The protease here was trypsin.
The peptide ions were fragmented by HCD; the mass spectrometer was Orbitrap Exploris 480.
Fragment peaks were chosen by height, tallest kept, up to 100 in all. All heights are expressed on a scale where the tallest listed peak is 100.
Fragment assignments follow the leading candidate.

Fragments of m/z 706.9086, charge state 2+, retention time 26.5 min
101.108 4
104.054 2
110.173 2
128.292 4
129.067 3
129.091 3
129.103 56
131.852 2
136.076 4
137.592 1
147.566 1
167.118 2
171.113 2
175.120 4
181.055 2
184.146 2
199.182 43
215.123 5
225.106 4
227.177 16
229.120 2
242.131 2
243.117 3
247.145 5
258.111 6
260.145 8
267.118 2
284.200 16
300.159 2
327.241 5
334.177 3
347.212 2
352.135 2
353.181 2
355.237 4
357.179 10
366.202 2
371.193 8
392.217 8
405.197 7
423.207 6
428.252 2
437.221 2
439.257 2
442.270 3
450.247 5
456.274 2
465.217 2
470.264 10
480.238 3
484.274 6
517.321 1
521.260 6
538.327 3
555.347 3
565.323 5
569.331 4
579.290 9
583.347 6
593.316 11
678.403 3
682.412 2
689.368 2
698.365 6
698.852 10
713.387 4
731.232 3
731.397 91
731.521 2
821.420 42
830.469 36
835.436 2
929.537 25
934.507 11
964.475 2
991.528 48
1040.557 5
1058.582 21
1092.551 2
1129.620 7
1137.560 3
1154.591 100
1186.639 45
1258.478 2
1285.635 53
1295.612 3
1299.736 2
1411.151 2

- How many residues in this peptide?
  A total of 14 residues.

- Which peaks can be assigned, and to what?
  y7 at 731.397, y1-H2O at 129.103, y12 at 1186.639, a2 at 199.182, y8 at 830.469, y9 at 929.537, y10 at 1058.582, b3 at 284.200, b2 at 227.177, int(GAEV) at 357.179, y4 at 392.217, int(LGAE) at 371.193, y11 at 1129.620, int(GAE) at 258.111, b6 at 583.347, y5 at 521.260, b5 at 484.274, y10-H2O at 1040.557, a4 at 327.241, b4 at 355.237, immonium K at 101.108, y7-H2O at 713.387, b7 at 682.412, y13 at 1299.736, int(VPIE) at 439.257, int(AEV) at 300.159, y7++ at 366.202

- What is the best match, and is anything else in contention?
  LLGAEVVPIESGTK
Certainty: high
Another precursor seems to contribute: KMYGILEEQFR/2 at m/z 707.37, with y1 at 175.120, b2 at 260.145, b3 at 423.207, y3 at 450.247, y4 at 579.290, b5 at 593.316, y6 at 821.420, y7 at 934.507, y8 at 991.528, b9 at 1092.551, y9 at 1154.591, y10 at 1285.635